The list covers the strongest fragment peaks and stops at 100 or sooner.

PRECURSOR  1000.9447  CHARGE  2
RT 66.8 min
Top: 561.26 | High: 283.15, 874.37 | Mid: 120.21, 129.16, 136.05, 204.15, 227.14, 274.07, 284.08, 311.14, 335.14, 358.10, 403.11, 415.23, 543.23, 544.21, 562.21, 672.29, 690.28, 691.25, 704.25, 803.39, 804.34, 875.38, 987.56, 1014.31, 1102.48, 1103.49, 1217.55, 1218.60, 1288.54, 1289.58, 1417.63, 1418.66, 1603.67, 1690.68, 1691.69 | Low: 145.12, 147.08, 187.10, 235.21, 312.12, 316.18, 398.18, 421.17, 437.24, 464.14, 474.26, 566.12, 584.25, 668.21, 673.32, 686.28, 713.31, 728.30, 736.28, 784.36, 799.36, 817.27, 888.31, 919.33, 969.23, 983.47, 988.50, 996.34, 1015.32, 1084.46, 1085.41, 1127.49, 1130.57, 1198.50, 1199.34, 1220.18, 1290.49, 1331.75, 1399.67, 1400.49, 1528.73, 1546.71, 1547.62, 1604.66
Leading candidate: YFSGEEADDIALEPEMGK
Reliability: very strong, 99%
Calculated mass: 1999.8721 Da; Precursor error: +1.4 ppm; Share of listed intensity explained: 78%; Bonds covered: 16 of 17; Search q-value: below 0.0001; Neutral mass: 1999.875 Da
Fragment assignments: [(129.16, "y1-H2O"), (147.08, "y1"), (187.10, "y2-NH3"), (204.15, "y2"), (283.15, "a2"), (311.14, "b2"), (335.14, "y3"), (398.18, "b3"), (437.24, "b4-H2O"), (464.14, "y4"), (543.23, "y5-H2O"), (561.26, "y5"), (562.21, "y5 13C"), (566.12, "b5-H2O"), (584.25, "b5"), (672.29, "y6-H2O"), (690.28, "y6"), (691.25, "y6 13C"), (713.31, "b6"), (784.36, "b7"), (803.39, "y7"), (804.34, "y7 13C"), (874.37, "y8"), (875.38, "y8 13C"), (987.56, "y9"), (988.50, "y9 13C"), (996.34, "b9-H2O"), (1014.31, "b9"), (1015.32, "b9 13C"), (1084.46, "y10-H2O"), (1102.48, "y10"), (1103.49, "y10 13C"), (1127.49, "b10"), (1198.50, "b11"), (1217.55, "y11"), (1218.60, "y11 13C"), (1288.54, "y12"), (1289.58, "y12 13C"), (1399.67, "y13-H2O"), (1400.49, "y13-H2O 13C"), (1417.63, "y13"), (1418.66, "y13 13C"), (1528.73, "y14-H2O"), (1546.71, "y14"), (1547.62, "y14 13C"), (1603.67, "y15"), (1604.66, "y15 13C"), (1690.68, "y16"), (1691.69, "y16 13C")]

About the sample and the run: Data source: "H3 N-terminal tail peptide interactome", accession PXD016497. The sample under study is from Xenopus laevis. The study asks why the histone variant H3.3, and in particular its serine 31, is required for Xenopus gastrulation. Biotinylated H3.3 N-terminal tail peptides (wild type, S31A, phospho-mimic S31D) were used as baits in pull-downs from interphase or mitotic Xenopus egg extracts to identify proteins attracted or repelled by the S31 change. Experimental condition: material: egg extract; extract: biotinylated H3.3 N-terminal tail peptide pull-down, streptavidin beads. enzyme=trypsin. Data were collected with HCD fragmentation on Orbitrap Fusion. The fragment scans are low resolution (about ±0.5 m/z).